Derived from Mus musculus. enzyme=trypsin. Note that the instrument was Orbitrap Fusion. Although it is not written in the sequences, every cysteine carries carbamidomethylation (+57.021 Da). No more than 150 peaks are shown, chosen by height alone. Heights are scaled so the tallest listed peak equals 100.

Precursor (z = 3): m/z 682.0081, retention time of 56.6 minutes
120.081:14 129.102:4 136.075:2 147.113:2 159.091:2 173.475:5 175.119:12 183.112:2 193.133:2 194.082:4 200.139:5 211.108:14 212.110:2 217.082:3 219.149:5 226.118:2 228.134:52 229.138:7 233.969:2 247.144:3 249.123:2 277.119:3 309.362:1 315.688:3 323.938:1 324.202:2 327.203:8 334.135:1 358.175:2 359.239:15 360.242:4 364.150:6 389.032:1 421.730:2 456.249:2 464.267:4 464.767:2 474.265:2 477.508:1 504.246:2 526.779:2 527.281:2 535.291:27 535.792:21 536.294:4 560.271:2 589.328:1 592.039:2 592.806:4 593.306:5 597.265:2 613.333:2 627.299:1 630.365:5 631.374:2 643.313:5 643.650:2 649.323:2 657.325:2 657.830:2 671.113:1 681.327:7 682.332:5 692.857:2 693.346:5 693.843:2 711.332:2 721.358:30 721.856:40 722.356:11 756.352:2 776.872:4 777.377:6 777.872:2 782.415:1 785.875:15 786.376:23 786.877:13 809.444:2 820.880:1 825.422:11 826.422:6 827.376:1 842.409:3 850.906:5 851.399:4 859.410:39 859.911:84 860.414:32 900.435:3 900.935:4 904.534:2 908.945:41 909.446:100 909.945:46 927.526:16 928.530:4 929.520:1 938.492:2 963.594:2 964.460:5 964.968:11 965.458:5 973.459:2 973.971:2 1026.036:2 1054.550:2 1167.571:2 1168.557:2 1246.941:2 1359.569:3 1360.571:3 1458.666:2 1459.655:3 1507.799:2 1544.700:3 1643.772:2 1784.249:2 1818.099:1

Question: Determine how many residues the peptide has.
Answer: Length: 18 residues.

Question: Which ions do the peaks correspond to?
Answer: 175.12 [y1 +R], 359.24 [y3 +AL], 630.37 [y5 +RD], 315.69 [y5^2], 421.73 [y7^2 +PD], 535.29 [y9^2 +NL], 592.81 [y10^2 +D], 657.33 [y11^2 +E], 721.36 [y13^2 +GA], 859.41 [y15^2 +FE], 908.95 [y16^2 +V], 228.13 [b2 +VQ], 327.20 [b3 +V], 785.88 [b14^2], 825.42 [y7-NH3], 526.78 [y9-NH3^2], 1167.57 [y10-NH3], 850.91 [y15-NH3^2], 900.44 [y16-NH3^2], 964.46 [y17-NH3^2], 211.11 [b2-NH3], 643.31 [b6-NH3], 842.41 [b8-H2O], 776.87 [b14-H2O^2], 200.14 [a2], 219.15 [int(VF-CO)], 247.14 [int(VF)], 249.12 [int(FE-CO)], 277.12 [int(FE)], 504.25 [int(QVFE)], 120.08 [imm. F], 212.11 [b2-NH3 13C], 229.14 [b2 13C], 360.24 [y3 13C], 527.28 [y9-NH3^2 13C], 535.79 [y9^2 13C], 536.29 [y9^2 13C2], 593.31 [y10^2 13C], 631.37 [y5 13C], 657.83 [y11^2 13C], 721.86 [y13^2 13C], 722.36 [y13^2 13C2], 777.38 [b14-H2O^2 13C], 777.87 [b14-H2O^2 13C2], 786.38 [b14^2 13C], 786.88 [b14^2 13C2], 826.42 [y7-NH3 13C], 900.94 [y16-NH3^2 13C], 964.97 [y17-NH3^2 13C]

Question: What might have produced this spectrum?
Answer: VQVFEGAEDNLPDRDALR (99%)